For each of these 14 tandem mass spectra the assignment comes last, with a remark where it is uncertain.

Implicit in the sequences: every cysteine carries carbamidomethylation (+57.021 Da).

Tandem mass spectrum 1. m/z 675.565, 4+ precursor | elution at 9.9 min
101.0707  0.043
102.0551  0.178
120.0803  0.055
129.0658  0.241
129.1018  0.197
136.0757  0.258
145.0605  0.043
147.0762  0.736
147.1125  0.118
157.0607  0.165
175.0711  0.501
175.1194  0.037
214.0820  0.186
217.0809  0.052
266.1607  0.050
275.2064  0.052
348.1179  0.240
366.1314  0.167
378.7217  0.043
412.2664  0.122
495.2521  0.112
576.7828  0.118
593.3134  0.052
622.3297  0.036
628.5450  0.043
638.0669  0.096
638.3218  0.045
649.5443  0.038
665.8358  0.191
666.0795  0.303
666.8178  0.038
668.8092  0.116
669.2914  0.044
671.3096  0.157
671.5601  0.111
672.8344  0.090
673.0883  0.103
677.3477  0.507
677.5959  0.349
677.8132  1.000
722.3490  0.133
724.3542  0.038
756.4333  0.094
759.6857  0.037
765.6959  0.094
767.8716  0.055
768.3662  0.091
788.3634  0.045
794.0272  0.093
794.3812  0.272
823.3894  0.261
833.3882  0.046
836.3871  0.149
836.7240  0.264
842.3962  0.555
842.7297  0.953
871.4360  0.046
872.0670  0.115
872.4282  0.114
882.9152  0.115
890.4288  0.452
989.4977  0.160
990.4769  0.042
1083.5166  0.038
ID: SSGSSEGQSKTESDFSNLDSEKHKK
Reliability: 99%
Other possibilities: none close
Matched intensity: 47%
Bond coverage: 13 of 24
Protein's organism: Homo sapiens
What each peak is: 101.0707 [imm. Q], 102.0551 [imm. E], 120.0803 [imm. F], 129.1018 [y1-H2O], 147.0762 [a2], 147.1125 [y1], 157.0607 [b2-H2O], 175.0711 [b2], 214.0820 [b3-H2O], 275.2064 [y2], 378.7217 [y6++], 412.2664 [y3], 593.3134 [y10++], 671.3096 [prec-NH3++++], 671.5601 [prec-NH3++++ iso1], 722.3490 [y19+++], 724.3542 [y12++], 756.4333 [y6], 767.8716 [y13++], 768.3662 [y13++ iso1], 794.3812 [y21+++], 823.3894 [y22+++], 842.3962 [y23+++], 842.7297 [y23+++ iso1], 882.9152 [y15++], 990.4769 [y17++]

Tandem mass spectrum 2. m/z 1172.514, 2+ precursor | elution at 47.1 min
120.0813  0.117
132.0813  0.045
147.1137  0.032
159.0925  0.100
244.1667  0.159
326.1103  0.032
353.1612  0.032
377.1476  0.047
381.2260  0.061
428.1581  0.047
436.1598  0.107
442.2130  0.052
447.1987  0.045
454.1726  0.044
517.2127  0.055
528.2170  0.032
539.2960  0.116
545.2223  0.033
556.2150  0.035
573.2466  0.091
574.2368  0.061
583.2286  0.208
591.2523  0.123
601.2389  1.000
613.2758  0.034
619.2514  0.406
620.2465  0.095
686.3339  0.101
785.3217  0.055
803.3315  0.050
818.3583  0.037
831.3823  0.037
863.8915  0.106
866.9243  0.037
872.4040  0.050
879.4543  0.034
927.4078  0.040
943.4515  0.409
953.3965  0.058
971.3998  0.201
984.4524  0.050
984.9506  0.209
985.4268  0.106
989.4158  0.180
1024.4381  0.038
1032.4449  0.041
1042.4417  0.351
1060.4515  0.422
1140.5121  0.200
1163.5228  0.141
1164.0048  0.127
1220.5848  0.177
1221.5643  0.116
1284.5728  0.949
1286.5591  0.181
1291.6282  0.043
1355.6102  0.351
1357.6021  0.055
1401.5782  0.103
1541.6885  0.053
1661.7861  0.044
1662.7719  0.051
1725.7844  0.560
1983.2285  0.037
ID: GFGDGGGAPSWAPEDAWM[Oxidation]GTHPK
Reliability: 99%
Other possibilities: none close
Matched intensity: 74%
Bond coverage: 13 of 22
Protein's organism: Homo sapiens
What each peak is: 120.0813 [imm. F], 147.1137 [y1], 159.0925 [imm. W], 244.1667 [y2], 377.1476 [b4], 381.2260 [y3], 442.2130 [internal APSW], 539.2960 [y5], 591.2523 [a8], 601.2389 [b8-H2O], 619.2514 [b8], 686.3339 [y6], 785.3217 [b10-H2O], 803.3315 [b10], 872.4040 [y7], 879.4543 [y8-CH4SO], 943.4515 [y8], 971.3998 [b11-H2O], 984.4524 [y19++], 989.4158 [b11], 1042.4417 [b12-H2O], 1060.4515 [b12], 1140.5121 [prec-CH4SO++], 1164.0048 [prec-NH3++], 1284.5728 [y11], 1286.5591 [b14], 1355.6102 [y12], 1401.5782 [b15], 1541.6885 [y13], 1661.7861 [y15-CH4SO], 1725.7844 [y15]

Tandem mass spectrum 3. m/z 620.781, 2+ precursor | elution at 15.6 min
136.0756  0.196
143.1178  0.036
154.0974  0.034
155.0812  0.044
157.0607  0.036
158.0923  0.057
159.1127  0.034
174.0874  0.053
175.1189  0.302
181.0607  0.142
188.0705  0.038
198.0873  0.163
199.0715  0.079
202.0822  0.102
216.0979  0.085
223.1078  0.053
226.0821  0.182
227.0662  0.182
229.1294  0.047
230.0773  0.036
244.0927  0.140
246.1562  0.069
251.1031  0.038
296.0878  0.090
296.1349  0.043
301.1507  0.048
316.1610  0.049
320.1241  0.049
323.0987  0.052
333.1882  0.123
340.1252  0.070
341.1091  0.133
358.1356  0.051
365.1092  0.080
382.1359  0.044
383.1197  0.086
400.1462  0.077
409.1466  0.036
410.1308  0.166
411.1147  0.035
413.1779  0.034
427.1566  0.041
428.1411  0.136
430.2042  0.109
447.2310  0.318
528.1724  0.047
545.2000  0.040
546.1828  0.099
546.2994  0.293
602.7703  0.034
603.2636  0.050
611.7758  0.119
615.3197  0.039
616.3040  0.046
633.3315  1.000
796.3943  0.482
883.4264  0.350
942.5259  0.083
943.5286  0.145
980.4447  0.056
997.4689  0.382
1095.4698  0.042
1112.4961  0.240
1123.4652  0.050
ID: QDNSYSVNSAR
Reliability: 99%
Other possibilities: none close
Matched intensity: 74%
Bond coverage: 10 of 10
Protein's organism: Homo sapiens
What each peak is: 136.0756 [imm. Y], 158.0923 [y1-NH3], 174.0874 [internal NS-CO], 175.1189 [y1], 202.0822 [internal NS], 216.0979 [a2], 223.1078 [internal SY-CO], 226.0821 [b2-H2O], 227.0662 [b2-NH3], 229.1294 [y2-NH3], 230.0773 [internal DN], 244.0927 [b2], 246.1562 [y2], 251.1031 [internal SY], 301.1507 [internal SVN], 316.1610 [y3-NH3], 333.1882 [y3], 340.1252 [b3-H2O], 341.1091 [b3-NH3], 358.1356 [b3], 427.1566 [b4-H2O], 428.1411 [b4-NH3], 430.2042 [y4-NH3], 447.2310 [y4], 546.2994 [y5], 611.7758 [prec-H2O++], 615.3197 [y6-H2O], 616.3040 [y6-NH3], 633.3315 [y6], 796.3943 [y7], 883.4264 [y8], 980.4447 [y9-NH3], 997.4689 [y9], 1095.4698 [y10-NH3], 1112.4961 [y10]

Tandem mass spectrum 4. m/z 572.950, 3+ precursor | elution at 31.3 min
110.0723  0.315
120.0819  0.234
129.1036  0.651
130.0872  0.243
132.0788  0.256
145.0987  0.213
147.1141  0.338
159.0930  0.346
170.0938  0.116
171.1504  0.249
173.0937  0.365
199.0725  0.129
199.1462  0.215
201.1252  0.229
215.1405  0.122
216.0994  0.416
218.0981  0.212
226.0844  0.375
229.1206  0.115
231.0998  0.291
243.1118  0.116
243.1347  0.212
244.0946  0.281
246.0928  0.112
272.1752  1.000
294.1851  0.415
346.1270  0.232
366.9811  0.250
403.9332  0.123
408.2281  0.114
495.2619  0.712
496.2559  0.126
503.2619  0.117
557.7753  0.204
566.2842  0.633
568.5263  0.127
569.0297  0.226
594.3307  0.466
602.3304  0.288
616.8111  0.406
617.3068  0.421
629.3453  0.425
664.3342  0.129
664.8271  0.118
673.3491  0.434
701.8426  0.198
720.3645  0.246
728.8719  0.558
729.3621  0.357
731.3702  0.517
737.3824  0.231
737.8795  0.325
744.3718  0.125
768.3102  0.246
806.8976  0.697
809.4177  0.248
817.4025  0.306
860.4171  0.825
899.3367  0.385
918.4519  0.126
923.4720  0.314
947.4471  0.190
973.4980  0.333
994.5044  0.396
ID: NQQ[Deamidated]ITHANNTVSNFK
Reliability: 30%
Other possibilities: N[Deamidated]QQITHANNTVSNFK (prob. 30%); NQ[Deamidated]QITHANNTVSNFK (prob. 25%)
Too few site-determining ions to place the modification firmly.
Protein's organism: Homo sapiens
What each peak is, assuming the first: 110.0723 [imm. H], 120.0819 [imm. F], 129.1036 [y1-H2O], 130.0872 [y1-NH3], 147.1141 [y1], 226.0844 [b2-NH3], 243.1118 [b2], 294.1851 [y2], 408.2281 [y3], 495.2619 [y4], 557.7753 [y10-NH3++], 566.2842 [y10++], 594.3307 [y5], 616.8111 [y11++], 673.3491 [y12++], 728.8719 [y13-H2O++], 729.3621 [y13-NH3++], 737.8795 [y13++], 809.4177 [y7], 923.4720 [y8], 994.5044 [y9]

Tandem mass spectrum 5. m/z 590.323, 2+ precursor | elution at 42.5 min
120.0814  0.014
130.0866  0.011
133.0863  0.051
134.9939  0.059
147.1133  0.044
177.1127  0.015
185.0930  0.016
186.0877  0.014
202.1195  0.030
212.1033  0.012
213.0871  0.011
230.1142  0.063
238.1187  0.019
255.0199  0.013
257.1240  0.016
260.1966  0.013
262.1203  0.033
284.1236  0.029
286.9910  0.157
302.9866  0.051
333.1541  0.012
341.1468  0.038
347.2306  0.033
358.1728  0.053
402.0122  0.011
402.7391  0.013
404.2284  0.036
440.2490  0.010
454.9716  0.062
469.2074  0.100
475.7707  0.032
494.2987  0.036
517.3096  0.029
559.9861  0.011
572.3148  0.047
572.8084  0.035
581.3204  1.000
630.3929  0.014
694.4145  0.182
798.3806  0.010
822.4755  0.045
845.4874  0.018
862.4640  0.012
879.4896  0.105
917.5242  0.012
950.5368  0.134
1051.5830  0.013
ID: QTAGQLSFSIK
Reliability: 99%
Other possibilities: none close
Matched intensity: 38%
Bond coverage: 9 of 10
Protein's organism: Homo sapiens
What each peak is: 120.0814 [imm. F], 130.0866 [y1-NH3], 147.1133 [y1], 186.0877 [internal GQ], 202.1195 [a2], 212.1033 [b2-H2O], 213.0871 [b2-NH3], 230.1142 [b2], 257.1240 [internal AGQ], 260.1966 [y2], 284.1236 [b3-NH3], 341.1468 [b4-NH3], 347.2306 [y3], 358.1728 [b4], 402.7391 [y7-H2O++], 440.2490 [y8++], 469.2074 [b5-NH3], 475.7707 [y9++], 494.2987 [y4], 694.4145 [y6], 822.4755 [y7], 862.4640 [y8-NH3], 879.4896 [y8], 950.5368 [y9], 1051.5830 [y10]

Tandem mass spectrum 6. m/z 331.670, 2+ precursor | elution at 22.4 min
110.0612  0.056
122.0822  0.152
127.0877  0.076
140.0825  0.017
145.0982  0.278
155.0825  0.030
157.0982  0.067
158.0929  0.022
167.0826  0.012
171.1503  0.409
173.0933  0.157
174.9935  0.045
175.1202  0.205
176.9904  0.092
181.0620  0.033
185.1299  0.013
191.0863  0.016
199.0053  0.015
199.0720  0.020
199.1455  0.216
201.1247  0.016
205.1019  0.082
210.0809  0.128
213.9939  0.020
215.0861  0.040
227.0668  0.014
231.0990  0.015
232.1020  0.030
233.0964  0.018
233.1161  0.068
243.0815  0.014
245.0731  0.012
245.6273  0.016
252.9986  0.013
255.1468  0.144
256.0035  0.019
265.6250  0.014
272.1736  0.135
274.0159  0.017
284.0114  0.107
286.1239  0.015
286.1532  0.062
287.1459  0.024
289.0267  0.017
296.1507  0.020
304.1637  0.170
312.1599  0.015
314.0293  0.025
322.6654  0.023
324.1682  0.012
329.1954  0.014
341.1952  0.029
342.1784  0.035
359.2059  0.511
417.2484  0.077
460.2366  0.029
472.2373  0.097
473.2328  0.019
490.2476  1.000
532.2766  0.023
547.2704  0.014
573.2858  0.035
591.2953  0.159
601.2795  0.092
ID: ATMSPR
Reliability: 99%
Other possibilities: none close
Matched intensity: 57%
Bond coverage: 5 of 5
Protein's organism: Homo sapiens
What each peak is: 145.0982 [a2], 155.0825 [b2-H2O], 158.0929 [y1-NH3], 173.0933 [b2], 175.1202 [y1], 205.1019 [internal TM-CO], 215.0861 [internal TM-H2O], 233.0964 [internal TM], 245.6273 [y4++], 255.1468 [y2-NH3], 272.1736 [y2], 286.1239 [b3-H2O], 287.1459 [y5-H2O++], 296.1507 [y5++], 322.6654 [prec-H2O++], 341.1952 [y3-H2O], 342.1784 [y3-NH3], 359.2059 [y3], 472.2373 [y4-H2O], 490.2476 [y4], 573.2858 [y5-H2O], 591.2953 [y5]

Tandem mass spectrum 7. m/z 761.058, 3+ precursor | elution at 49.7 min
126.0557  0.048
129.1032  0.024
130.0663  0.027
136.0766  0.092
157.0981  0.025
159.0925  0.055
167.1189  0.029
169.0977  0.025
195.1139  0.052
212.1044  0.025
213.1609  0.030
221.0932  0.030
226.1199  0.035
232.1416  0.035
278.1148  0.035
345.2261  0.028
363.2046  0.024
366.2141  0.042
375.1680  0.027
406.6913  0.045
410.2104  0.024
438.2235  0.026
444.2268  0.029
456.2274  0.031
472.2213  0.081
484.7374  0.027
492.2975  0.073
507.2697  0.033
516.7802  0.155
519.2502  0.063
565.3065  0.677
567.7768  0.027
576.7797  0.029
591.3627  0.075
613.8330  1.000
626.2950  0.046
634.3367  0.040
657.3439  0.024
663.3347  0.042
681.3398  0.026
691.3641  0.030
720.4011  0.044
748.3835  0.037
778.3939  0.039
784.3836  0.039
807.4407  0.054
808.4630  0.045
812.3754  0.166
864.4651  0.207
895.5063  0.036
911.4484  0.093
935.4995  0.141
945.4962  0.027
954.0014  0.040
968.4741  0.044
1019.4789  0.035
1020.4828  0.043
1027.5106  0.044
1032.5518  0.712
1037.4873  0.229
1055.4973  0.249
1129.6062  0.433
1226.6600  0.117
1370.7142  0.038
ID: YGGPPPGWVGSPPPAGSEVFIGR
Reliability: 99%
Other possibilities: none close
Matched intensity: 87%
Bond coverage: 19 of 22
Protein's organism: Homo sapiens
What each peak is: 129.1032 [internal VG-CO], 136.0766 [imm. Y], 157.0981 [internal VG], 159.0925 [imm. W], 167.1189 [internal PP-CO], 169.0977 [internal PA], 195.1139 [internal PP], 212.1044 [internal GGP], 221.0932 [b2], 226.1199 [internal PAG], 232.1416 [y2], 278.1148 [b3], 345.2261 [y3], 363.2046 [internal PPPA], 375.1680 [b4], 444.2268 [a5], 472.2213 [b5], 492.2975 [y4], 516.7802 [y10++], 565.3065 [y11++], 591.3627 [y5], 613.8330 [y12++], 626.2950 [b7], 634.3367 [internal PPPGWV], 657.3439 [y13++], 720.4011 [y6], 784.3836 [a8], 807.4407 [y7], 812.3754 [b8], 864.4651 [y8], 911.4484 [b9], 935.4995 [y9], 954.0014 [y19++], 968.4741 [b10], 1027.5106 [a11], 1032.5518 [y10], 1037.4873 [b11-H2O], 1055.4973 [b11], 1129.6062 [y11], 1226.6600 [y12], 1370.7142 [y14]

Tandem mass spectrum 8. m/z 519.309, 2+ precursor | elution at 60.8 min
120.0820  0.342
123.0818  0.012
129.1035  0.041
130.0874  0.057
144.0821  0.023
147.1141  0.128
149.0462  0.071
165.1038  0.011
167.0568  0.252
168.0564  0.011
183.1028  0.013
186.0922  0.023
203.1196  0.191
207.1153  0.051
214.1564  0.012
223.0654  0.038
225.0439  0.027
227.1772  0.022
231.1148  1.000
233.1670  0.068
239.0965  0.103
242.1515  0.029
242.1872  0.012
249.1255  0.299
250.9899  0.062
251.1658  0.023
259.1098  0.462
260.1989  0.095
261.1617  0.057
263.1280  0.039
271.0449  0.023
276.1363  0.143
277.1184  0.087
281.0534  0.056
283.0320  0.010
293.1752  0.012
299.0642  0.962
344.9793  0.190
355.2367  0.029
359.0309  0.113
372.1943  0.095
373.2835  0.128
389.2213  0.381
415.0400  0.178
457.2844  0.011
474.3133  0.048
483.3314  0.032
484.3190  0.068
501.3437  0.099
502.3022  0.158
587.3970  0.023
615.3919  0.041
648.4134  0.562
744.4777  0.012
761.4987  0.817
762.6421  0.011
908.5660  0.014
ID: [Acetyl]-SFLFQLLK
Reliability: 99%
Other possibilities: none close
Matched intensity: 52%
Bond coverage: 7 of 7
Protein's organism: Homo sapiens
What each peak is: 120.0820 [imm. F], 129.1035 [y1-H2O], 130.0874 [y1-NH3], 147.1141 [y1], 214.1564 [internal QL-CO], 227.1772 [internal LL], 233.1670 [internal FL-CO], 242.1515 [internal QL], 242.1872 [y2-H2O], 249.1255 [a2], 259.1098 [b2-H2O], 260.1989 [y2], 261.1617 [internal FL], 276.1363 [internal FQ], 277.1184 [b2], 355.2367 [internal QLL], 372.1943 [b3-H2O], 373.2835 [y3], 389.2213 [internal LFQ], 483.3314 [y4-H2O], 484.3190 [y4-NH3], 501.3437 [y4], 648.4134 [y5], 744.4777 [y6-NH3], 761.4987 [y6], 908.5660 [y7]

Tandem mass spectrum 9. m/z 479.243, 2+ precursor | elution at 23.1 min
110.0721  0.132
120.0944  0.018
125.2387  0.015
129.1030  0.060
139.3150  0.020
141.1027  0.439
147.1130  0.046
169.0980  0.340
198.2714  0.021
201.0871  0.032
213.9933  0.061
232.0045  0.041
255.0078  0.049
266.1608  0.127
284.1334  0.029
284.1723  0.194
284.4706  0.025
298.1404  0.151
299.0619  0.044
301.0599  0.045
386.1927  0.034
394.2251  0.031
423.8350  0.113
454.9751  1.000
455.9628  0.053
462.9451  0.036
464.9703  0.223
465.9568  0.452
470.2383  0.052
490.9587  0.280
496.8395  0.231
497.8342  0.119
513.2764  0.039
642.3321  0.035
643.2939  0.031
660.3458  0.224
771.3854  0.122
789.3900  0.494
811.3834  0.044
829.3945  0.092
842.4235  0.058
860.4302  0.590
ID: PAEFTQHK
Reliability: 99%
Other possibilities: none close
Matched intensity: 51%
Bond coverage: 6 of 7
Protein's organism: Homo sapiens
What each peak is: 110.0721 [imm. H], 129.1030 [y1-H2O], 141.1027 [a2], 147.1130 [y1], 169.0980 [b2], 201.0871 [internal AE], 266.1608 [y2-H2O], 284.1723 [y2], 298.1404 [b3], 386.1927 [y6-H2O++], 470.2383 [prec-H2O++], 513.2764 [y4], 642.3321 [y5-H2O], 660.3458 [y5], 771.3854 [y6-H2O], 789.3900 [y6], 811.3834 [b7], 842.4235 [y7-H2O], 860.4302 [y7]

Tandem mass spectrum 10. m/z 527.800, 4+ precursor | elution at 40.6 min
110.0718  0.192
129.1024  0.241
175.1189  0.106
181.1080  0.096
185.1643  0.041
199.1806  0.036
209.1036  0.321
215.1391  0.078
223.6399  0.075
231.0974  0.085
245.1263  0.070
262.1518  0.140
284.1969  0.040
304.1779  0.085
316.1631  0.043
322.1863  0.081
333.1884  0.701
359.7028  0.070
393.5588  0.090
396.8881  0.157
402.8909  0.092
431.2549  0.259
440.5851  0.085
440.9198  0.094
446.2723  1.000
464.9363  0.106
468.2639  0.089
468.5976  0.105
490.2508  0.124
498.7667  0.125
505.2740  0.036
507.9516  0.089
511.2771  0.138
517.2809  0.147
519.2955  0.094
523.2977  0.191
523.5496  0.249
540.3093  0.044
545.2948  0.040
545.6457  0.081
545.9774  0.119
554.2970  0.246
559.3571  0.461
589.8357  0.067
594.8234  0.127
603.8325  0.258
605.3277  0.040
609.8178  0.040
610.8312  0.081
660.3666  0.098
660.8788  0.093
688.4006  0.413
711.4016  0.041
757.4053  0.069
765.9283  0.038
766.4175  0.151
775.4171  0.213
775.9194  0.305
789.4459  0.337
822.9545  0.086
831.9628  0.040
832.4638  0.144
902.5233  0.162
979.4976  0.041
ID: HALKGAGTNEKVLTEIIASR
Reliability: 99%
Other possibilities: none close
Matched intensity: 73%
Bond coverage: 13 of 19
Protein's organism: Homo sapiens
What each peak is: 110.0718 [imm. H], 175.1189 [y1], 181.1080 [a2], 209.1036 [b2], 215.1391 [internal LT], 223.6399 [y4++], 231.0974 [internal TE], 245.1263 [y2-NH3], 262.1518 [y2], 304.1779 [b3-H2O], 316.1631 [y3-NH3], 322.1863 [b3], 333.1884 [y3], 359.7028 [b8-H2O++], 402.8909 [b12+++], 440.5851 [b13+++], 440.9198 [b13+++ iso1], 446.2723 [y4], 490.2508 [b10++], 517.2809 [b15+++], 523.2977 [prec-H2O++++], 523.5496 [prec-NH3++++], 545.2948 [b11-H2O++], 554.2970 [b11++], 559.3571 [y5], 594.8234 [b12-H2O++], 603.8325 [b12++], 688.4006 [y6], 765.9283 [y14++], 766.4175 [b15-H2O++], 775.4171 [b15++], 775.9194 [b15++ iso1], 789.4459 [y7], 822.9545 [b16-H2O++], 831.9628 [b16++], 902.5233 [y8], 979.4976 [b10]

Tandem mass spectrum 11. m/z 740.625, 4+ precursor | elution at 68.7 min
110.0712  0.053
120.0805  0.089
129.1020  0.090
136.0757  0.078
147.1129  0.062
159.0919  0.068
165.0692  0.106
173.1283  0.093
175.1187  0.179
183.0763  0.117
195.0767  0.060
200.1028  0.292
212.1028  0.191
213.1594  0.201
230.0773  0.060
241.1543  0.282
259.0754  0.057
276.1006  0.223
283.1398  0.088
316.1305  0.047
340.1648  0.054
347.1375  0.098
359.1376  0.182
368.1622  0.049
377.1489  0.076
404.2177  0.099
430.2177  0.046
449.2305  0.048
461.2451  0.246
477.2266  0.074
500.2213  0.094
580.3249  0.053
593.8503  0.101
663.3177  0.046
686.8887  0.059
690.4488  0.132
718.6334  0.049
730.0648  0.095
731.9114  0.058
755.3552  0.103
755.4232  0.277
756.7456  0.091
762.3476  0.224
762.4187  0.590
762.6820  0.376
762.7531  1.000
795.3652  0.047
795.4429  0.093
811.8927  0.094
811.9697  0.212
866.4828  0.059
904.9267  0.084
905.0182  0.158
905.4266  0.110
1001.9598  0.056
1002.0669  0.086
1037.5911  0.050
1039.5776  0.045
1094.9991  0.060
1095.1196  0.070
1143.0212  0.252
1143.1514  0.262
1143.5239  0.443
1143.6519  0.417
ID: AQM[Oxidation]QTVPNAGHWIHADRPQDFIAAIR
Reliability: 60%
Other possibilities: none close
What each peak is: 110.0712 [imm. H], 120.0805 [imm. F], 159.0919 [imm. W], 175.1187 [y1], 183.0763 [b2-NH3], 200.1028 [b2], 283.1398 [b3-CH4SO], 347.1375 [b3]

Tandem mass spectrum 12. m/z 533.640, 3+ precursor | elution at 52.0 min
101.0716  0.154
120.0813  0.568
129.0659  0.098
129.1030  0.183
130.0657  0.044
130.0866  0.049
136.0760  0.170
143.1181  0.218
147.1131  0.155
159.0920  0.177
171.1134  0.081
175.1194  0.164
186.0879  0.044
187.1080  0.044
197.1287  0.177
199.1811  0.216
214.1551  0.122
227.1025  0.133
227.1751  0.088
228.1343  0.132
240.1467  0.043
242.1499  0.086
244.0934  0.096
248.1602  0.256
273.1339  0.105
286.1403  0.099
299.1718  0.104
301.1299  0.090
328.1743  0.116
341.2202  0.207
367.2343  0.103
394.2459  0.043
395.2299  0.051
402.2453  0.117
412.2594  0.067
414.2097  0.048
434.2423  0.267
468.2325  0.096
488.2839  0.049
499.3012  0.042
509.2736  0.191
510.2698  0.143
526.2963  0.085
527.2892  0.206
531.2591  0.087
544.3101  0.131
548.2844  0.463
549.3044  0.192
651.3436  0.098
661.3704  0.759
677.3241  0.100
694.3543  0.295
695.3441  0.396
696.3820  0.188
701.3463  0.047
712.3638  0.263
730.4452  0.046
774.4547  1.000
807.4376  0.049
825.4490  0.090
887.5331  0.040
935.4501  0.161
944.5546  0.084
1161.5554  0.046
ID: QLGLDQGILLNWTK
Reliability: 99%
Other possibilities: none close
Matched intensity: 68%
Bond coverage: 12 of 13
Protein's organism: Homo sapiens
What each peak is: 101.0716 [a1], 129.1030 [y1-H2O], 130.0866 [y1-NH3], 143.1181 [internal LG-CO], 147.1131 [y1], 159.0920 [imm. W], 171.1134 [internal LG], 186.0879 [internal QG], 199.1811 [internal IL-CO], 214.1551 [a2], 227.1751 [internal IL], 228.1343 [internal LN], 242.1499 [b2], 244.0934 [internal DQ], 248.1602 [y2], 273.1339 [internal NW-CO], 286.1403 [internal GLD], 299.1718 [b3], 301.1299 [internal NW], 341.2202 [internal LLN], 394.2459 [b4-H2O], 395.2299 [b4-NH3], 412.2594 [b4], 434.2423 [y3], 509.2736 [b5-H2O], 527.2892 [b5], 531.2591 [y4-NH3], 548.2844 [y4], 661.3704 [y5], 694.3543 [b7-H2O], 695.3441 [b7-NH3], 712.3638 [b7], 774.4547 [y6], 807.4376 [b8-H2O], 825.4490 [b8], 887.5331 [y7], 944.5546 [y8]

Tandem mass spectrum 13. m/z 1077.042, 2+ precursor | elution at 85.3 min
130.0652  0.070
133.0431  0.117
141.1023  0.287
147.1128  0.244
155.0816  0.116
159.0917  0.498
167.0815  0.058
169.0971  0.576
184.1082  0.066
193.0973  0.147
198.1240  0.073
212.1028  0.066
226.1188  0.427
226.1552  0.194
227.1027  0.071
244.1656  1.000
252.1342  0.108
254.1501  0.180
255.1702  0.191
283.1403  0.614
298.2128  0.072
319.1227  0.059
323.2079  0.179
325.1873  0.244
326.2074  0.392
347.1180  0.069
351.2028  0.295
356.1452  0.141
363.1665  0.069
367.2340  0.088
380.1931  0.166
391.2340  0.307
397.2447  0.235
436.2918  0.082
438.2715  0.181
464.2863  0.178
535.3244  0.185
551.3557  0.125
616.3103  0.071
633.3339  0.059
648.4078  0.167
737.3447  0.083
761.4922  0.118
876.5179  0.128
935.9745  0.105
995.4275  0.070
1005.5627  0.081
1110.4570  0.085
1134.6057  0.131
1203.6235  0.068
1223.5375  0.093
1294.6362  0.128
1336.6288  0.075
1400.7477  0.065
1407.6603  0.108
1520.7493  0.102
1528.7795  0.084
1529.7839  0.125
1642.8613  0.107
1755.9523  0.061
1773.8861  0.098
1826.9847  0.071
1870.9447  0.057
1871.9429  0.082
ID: PANPPGVLALLDEECWFPK
Reliability: 99%
Other possibilities: none close
Matched intensity: 66%
Bond coverage: 13 of 18
Protein's organism: Homo sapiens
What each peak is: 133.0431 [imm. C(cam)], 141.1023 [a2], 147.1128 [y1], 155.0816 [internal PG], 159.0917 [imm. W], 169.0971 [b2], 184.1082 [internal NP-CO], 212.1028 [internal NP], 226.1552 [y2-H2O], 244.1656 [y2], 252.1342 [internal PPG], 254.1501 [internal PGV], 283.1403 [b3], 298.2128 [internal LAL], 319.1227 [internal CW-CO], 347.1180 [internal CW], 351.2028 [internal PPGV], 363.1665 [b4-NH3], 367.2340 [internal PGVL], 380.1931 [b4], 391.2340 [y3], 438.2715 [internal PGVLA], 464.2863 [internal PPGVL], 535.3244 [internal PPGVLA], 551.3557 [internal PGVLAL], 616.3103 [b7-NH3], 633.3339 [b7], 737.3447 [y5], 935.9745 [y16++], 995.4275 [y7], 1110.4570 [y8], 1223.5375 [y9], 1336.6288 [y10], 1407.6603 [y11], 1520.7493 [y12], 1773.8861 [y15], 1870.9447 [y16], 1871.9429 [y16 iso1]

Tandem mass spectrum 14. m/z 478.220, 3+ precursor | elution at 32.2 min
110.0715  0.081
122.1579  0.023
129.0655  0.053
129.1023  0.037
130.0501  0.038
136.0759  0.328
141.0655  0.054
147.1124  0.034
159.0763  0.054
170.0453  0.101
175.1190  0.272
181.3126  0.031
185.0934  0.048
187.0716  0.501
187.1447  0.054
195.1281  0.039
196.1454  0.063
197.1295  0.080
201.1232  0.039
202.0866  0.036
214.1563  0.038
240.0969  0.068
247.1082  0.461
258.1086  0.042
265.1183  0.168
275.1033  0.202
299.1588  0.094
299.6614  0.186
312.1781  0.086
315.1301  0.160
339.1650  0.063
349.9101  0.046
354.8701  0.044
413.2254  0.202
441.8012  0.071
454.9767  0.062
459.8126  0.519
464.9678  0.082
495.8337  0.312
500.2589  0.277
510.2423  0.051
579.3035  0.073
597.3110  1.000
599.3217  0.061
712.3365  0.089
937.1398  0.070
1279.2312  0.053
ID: EYGEQIDPSTHR with an M+1 precursor
Reliability: 85%
Other possibilities: none close
Matched intensity: 60%
Bond coverage: 6 of 11
Protein's organism: Homo sapiens
What each peak is: 110.0715 [imm. H], 136.0759 [imm. Y], 159.0763 [internal GE-CO], 175.1190 [y1], 185.0934 [internal PS], 187.0716 [internal GE], 240.0969 [internal EQ-H2O], 258.1086 [internal EQ], 265.1183 [a2], 275.1033 [b2-H2O], 299.1588 [y5++], 299.6614 [y5++ iso1], 312.1781 [y2], 315.1301 [internal GEQ], 413.2254 [y3], 500.2589 [y4], 579.3035 [y5-H2O], 597.3110 [y5], 712.3365 [y6]

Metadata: Sample from Homo sapiens. The enzyme used for digestion was trypsin. For these spectra the fragmentation method was HCD.